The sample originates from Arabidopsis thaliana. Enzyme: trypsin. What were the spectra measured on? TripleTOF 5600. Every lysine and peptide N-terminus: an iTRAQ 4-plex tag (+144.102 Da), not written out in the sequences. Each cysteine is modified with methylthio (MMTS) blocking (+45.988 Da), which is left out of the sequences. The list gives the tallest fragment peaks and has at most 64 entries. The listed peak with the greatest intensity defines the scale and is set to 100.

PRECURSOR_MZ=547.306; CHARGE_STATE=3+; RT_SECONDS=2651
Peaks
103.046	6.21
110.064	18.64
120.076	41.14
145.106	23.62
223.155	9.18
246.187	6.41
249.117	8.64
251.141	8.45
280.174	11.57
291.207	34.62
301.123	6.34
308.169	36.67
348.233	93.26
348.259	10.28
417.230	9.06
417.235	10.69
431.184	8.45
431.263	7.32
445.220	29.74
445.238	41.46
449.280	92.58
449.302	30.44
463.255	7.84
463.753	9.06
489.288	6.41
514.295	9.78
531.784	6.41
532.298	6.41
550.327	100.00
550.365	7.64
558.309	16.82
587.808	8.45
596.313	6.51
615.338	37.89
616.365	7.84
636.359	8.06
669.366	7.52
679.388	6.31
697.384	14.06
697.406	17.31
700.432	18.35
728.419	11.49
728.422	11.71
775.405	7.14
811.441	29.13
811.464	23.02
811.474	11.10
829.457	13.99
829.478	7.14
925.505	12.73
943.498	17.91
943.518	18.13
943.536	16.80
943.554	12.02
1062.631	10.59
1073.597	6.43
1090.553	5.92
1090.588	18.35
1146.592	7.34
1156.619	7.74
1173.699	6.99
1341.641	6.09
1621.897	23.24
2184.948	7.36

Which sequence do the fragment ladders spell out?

The precursor sits at m/z 547.306 with charge 3+, so the neutral mass is 1638.896 Da.

We read the y series from the C-terminus, starting from water plus a proton (19.018):
y2 348.233: +329.215 = a gap (could be G + K(+144.10), in either order)
y3 449.280: +101.047 = T
y4 550.327: +101.047 = T
y5 697.406: +147.079 = F
y6 811.441: +114.035 = N
End of the y ladder to MH+: 828.46 = a gap that this step does not resolve

Series: b; read from: N-terminus; start: a proton (1.007):
b1 308.169: +307.162 = Y with the terminal +144.10
b2 445.238: +137.069 = H
b3 558.309: +113.071 = L/I
b4 615.338: +57.029 = G
b5 728.422: +113.084 = L/I
b6 829.478: +101.056 = T
b7 943.518: +114.040 = N
b8 1090.588: +147.070 = F

These steps get as far as YHLGLTNFTT(329.215 Da), leaving the gaps open. L is written for L/I.

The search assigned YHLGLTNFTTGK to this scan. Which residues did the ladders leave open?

The gap of 329.215 is GK(itraq4), calculated 329.218.
The whole peptide comes to 1638.897 Da, against 1638.896 measured.

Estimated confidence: 99%
Fragment ions:
a1 280.17
b1 308.17
y2 348.23
a2 417.24
b2 445.24
y3 449.28
b7-H2O++ 463.26
b7-NH3++ 463.75
y4 550.33
b3 558.31
b9-NH3++ 587.81
b9++ 596.31
b4 615.34
y5-H2O 679.39
y5 697.41
b5 728.42
y6 811.44
b6-H2O 811.46
b6 829.48
b7-H2O 925.51
b7 943.52
b8 1090.59